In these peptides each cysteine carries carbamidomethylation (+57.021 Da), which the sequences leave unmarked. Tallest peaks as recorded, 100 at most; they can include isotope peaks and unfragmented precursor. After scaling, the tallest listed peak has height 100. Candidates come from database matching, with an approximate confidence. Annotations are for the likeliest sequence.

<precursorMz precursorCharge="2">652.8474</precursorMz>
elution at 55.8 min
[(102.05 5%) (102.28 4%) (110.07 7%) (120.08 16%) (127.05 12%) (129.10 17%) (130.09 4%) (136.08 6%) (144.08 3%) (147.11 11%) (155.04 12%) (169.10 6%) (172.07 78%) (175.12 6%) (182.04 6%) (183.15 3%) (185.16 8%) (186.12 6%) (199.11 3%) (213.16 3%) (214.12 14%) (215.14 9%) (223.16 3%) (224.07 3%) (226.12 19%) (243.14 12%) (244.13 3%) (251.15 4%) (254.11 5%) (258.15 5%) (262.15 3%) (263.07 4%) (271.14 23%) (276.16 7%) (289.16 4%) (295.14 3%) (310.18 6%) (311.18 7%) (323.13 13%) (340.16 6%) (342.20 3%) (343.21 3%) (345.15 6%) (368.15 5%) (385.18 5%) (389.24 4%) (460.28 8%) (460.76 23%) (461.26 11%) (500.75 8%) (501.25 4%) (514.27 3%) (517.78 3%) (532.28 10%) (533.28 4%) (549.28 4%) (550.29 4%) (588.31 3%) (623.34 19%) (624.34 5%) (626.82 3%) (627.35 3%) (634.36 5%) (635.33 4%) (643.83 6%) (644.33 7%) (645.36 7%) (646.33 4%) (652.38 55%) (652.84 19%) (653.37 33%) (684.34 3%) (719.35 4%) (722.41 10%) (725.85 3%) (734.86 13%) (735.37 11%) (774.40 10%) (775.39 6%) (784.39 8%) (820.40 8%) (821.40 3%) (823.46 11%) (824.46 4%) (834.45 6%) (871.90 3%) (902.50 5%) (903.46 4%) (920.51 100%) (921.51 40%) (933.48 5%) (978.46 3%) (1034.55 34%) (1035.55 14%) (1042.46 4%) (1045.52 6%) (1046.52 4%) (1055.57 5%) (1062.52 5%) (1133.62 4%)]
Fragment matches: imm. E = 102.05 | y1-H2O = 129.10 | y1-NH3 = 130.09 | imm. Y = 136.08 | a2 = 144.08 | y1 = 147.11 | b2-NH3 = 155.04 | b2 = 172.07 | int(NV-CO) = 186.12 | int(PT) = 199.11 | int(NV) = 214.12 | b3-NH3 = 254.11 | y2-H2O = 258.15 | b3 = 271.14 | y2 = 276.16 | b4-NH3 = 368.15 | b4 = 385.18 | y3 = 389.24 | y4 = 460.28 | y8^2+ = 460.76 | y8^2+ 13C = 461.26 | y9^2+ = 517.78 | int(PTVYA) = 532.28 | int(PTVYA) 13C = 533.28 | y5 = 623.34 | y5 13C = 624.34 | p-NH3^2+ = 644.33 | int(PTVYAI) = 645.36 | y6 = 722.41 | y7 = 823.46 | y7 13C = 824.46 | y8-H2O = 902.50 | y8 = 920.51 | y8 13C = 921.51 | y9 = 1034.55 | y9 13C = 1035.55 | y10 = 1133.62
Putative peptide: GNVNPTVYAIEK
Match probability: 99%
PTMs: none
Elemental formula: C58H93N15O19
Mass error: +2.3 ppm
Matched intensity: 54%
Cleavages seen: 10 of 11
Order taken from the database: G1-N2

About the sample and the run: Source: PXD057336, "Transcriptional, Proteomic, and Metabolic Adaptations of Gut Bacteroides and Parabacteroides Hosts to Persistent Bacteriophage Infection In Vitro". Protein cleavage by trypsin. Recorded with HCD fragmentation (instrument: Orbitrap Exploris 480).